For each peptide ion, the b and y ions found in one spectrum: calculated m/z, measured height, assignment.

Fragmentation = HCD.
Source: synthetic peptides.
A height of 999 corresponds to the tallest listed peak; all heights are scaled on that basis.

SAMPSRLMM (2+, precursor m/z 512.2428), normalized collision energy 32
150.058	48	y1
159.076	110	b2
281.099	11	y2
290.117	17	b3
367.688	198	y6^2
433.208	14	y7^2
550.284	13	y4
630.303	11	b6
637.316	96	y5
734.369	999	y6
743.387	17	b7
865.409	109	y7
874.427	18	b8
936.446	6	y8

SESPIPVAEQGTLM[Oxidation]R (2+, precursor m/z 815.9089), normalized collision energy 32
175.119	32	y1
217.082	159	b2
304.114	153	b3
322.154	14	y2
401.167	206	b4
435.238	18	y3
461.227	8	y8^2
510.761	8	y9^2
514.251	97	b5
536.286	16	y4
559.287	570	y10^2
593.308	88	y5
611.304	6	b6
615.829	29	y11^2
664.356	22	y12^2
707.872	33	y13^2
710.372	15	b7
721.366	93	y6
781.409	7	b8
850.409	95	y7
921.446	279	y8
1020.514	62	y9
1117.567	999	y10
1230.651	32	y11
1327.704	51	y12
1414.736	10	y13

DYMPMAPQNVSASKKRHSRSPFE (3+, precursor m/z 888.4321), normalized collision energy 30
148.060	33	y1
279.098	541	b2
410.138	42	b3
507.191	43	b4
758.903	102	y13^2
865.458	55	y15^2
929.488	49	y16^2
978.014	999	y17^2
1013.532	319	y18^2
1079.053	102	y19^2
1127.579	716	y20^2

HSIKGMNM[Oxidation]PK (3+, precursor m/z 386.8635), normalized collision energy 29
147.113	333	y1
225.098	590	b2
244.166	999	y2
262.153	89	b5^2
338.182	304	b3
411.204	256	y7^2
505.244	246	y4
511.262	138	y9^2
654.339	52	b6
693.306	367	y6
821.401	68	y7

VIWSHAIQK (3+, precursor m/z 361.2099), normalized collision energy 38
147.113	999	y1
213.160	167	b2
275.171	493	y2
298.679	260	y5^2
342.195	148	y6^2
388.255	482	y3
459.293	705	y4
468.259	69	b8^2
596.352	253	y5
683.383	440	y6
869.463	52	y7

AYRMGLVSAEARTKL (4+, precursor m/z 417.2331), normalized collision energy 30
132.102	385	y1
196.108	46	b3^2
235.108	35	b2
260.197	43	y2
292.503	23	y8^3
294.695	75	y5^2
346.681	22	b6^2
359.216	134	y6^2
391.209	148	b3
394.735	312	y7^2
438.251	999	y8^2
477.942	81	y13^3
487.785	226	y9^2
517.346	53	y4
532.296	122	y14^3
579.271	388	b5
588.383	300	y5
692.355	806	b6
717.425	448	y6
788.462	240	y7
791.423	33	b7
875.495	269	y8